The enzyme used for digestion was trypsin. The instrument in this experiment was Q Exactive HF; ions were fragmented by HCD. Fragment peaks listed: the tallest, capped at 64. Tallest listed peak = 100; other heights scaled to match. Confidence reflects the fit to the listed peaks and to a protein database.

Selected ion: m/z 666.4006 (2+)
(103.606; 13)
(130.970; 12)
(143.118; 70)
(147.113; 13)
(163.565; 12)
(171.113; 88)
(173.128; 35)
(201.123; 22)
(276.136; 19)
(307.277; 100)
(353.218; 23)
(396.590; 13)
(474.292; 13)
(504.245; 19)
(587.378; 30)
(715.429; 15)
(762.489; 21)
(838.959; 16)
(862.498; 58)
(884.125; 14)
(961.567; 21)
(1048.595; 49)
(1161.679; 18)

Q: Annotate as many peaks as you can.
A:
143.118: a2
147.113: y1
171.113: b2
173.128: int(LS-CO)
201.123: int(LS)
353.218: b4-H2O
474.292: y4
504.245: int(FQLD)
587.378: y5
715.429: y6
862.498: y7
961.567: y8
1048.595: y9
1161.679: y10

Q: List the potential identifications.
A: AVLSVFQLDLVK
ID confidence: 99%